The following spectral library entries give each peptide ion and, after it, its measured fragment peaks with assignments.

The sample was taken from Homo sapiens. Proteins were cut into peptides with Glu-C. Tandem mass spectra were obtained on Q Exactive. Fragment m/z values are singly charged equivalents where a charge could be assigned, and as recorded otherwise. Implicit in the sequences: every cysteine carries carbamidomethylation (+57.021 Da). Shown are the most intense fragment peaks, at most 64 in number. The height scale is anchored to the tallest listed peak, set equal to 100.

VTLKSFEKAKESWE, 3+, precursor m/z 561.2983
120.081 7 Imm-F
128.107 14
129.102 100
130.050 30 y1-H2O
130.065 9
136.076 12
138.091 3
148.060 86 y1
155.118 5
158.964 10
159.091 8 Imm-W
167.092 4
173.128 36 a2
178.060 3
183.112 7 b2-H2O
187.144 68
195.087 10
200.102 5
200.139 3
201.123 24 b2
207.113 5
215.139 30
240.134 4
242.186 9
254.149 5
261.144 30
274.118 7
296.196 4 b3-H2O
301.172 4
313.186 3
317.112 6
334.139 4 y2
344.168 4
473.198 4
631.265 4
678.306 4 y5
705.336 5
735.326 4
749.343 8 y6
827.386 4
845.399 8
877.439 3 y7
1006.487 5 y8
1065.536 4
1093.532 7
1114.480 6
1159.465 4
1178.478 12
1193.627 7
1221.620 10
1240.575 12 y10
1242.475 6
1306.712 8
1348.747 3 b12
1368.678 20 y11
1407.759 13
1417.747 3
1435.749 7
1481.758 16 y12
1488.813 4
1506.827 14
1582.807 22 y13
1681.875 5 p
1683.014 15
Certainty: 99%

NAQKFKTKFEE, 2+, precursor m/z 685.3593
101.071 11 Imm-Q
107.967 3
120.081 3 Imm-F
129.102 14
141.066 2
148.060 3 y1
158.092 9 a2
167.055 3
186.087 7 b2
200.103 2
203.114 2
212.103 2
225.043 3
230.150 3
231.097 2
239.094 5
239.150 3
240.134 5
241.081 2
249.123 2
259.092 8 y2-H2O
276.170 2
277.118 8
278.158 3
297.119 2 b3-NH3
299.060 2
314.146 8 b3
341.016 2
355.068 15
359.026 28
365.153 5
424.170 2 y3
429.088 5
430.088 8
430.158 5
441.222 7
456.136 2
473.776 2 b8(2+)
505.312 2
514.259 2
539.260 3
552.265 3 y4
556.285 100
589.308 4 b5
634.361 2
640.306 5
643.305 22
650.290 3
653.317 4 y5
663.344 2
667.316 26
668.301 63
781.413 6 y6
928.476 9 y7
1055.554 5
1056.570 6 y8
1076.593 2 b9-NH3
1166.610 10 y9-H2O
1205.628 4 b10-NH3
1222.656 7 b10
1253.480 3
1255.666 3 y10
1350.483 8
1352.686 9
Certainty: 99%

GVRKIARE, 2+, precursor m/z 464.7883
70.066 2
72.081 4 Imm-V
84.045 7 Imm-E-H2O
84.081 14 Imm-K-NH3
86.097 6 Imm-L/I
88.040 3
91.058 2
101.071 1
102.055 6 Imm-E
107.967 8
110.072 1
115.087 2
116.017 2
129.102 25 a2
130.050 4 y1-H2O
133.043 4
148.060 8 y1
157.097 1 b2
158.964 1
184.108 1
209.092 2
226.118 3
241.081 1
244.129 3
257.197 1
259.092 1
286.200 1
291.191 2
313.199 1 b3
342.742 2
359.027 4
361.025 9
361.736 1
370.250 1
378.228 1 y6-NH3(2+)
391.261 4 b7(2+)
419.122 2
431.085 3
488.282 1 y4
533.818 1
599.388 2
616.378 3 y5
679.275 2
712.472 1
764.487 1 b7-NH3
782.502 4
799.526 33
893.531 4
911.543 13
928.568 100 p
1130.586 1
1147.615 2
Certainty: 98%

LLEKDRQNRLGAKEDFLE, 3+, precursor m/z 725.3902
171.113 2 int LG
190.053 19
199.181 14 a2
219.098 14
227.176 5 b2
231.098 5
233.165 5 int FL-CO
235.108 3 int DF-CO
240.134 2
261.145 9 y2
261.160 3 int FL
263.104 2 int DF
299.061 11
353.181 3
359.028 5
374.138 3
415.037 3
583.982 2
599.339 3 b5
706.380 3
710.337 2
797.364 2
827.460 3
926.410 3
944.527 2
1153.648 3 b9
1168.621 2
1315.692 2
1394.788 2 b12
1400.781 2
1522.893 8 b13
1540.786 2
1558.804 3 y13-NH3
1575.822 5 y13
1623.927 3 a14
1633.913 3 b14-H2O
1650.693 5
1651.923 10 b14
1687.850 11
1738.698 2
1748.934 15 b15-H2O
1764.999 3
1766.951 83 b15
1775.728 3
1782.935 3
1800.938 20 y15-H2O
1835.014 17
1839.727 9
1869.007 10
1880.034 14
1886.024 50 a16
1896.005 14 b16-H2O
1914.021 75 b16
1947.991 4 y16
1954.083 2
1981.089 22
1985.849 3
1999.110 100 a17
2009.085 6 b17-H2O
2027.104 39 b17
2045.108 2
2061.062 2 y17
2156.138 11
2174.158 87 p
Certainty: 99%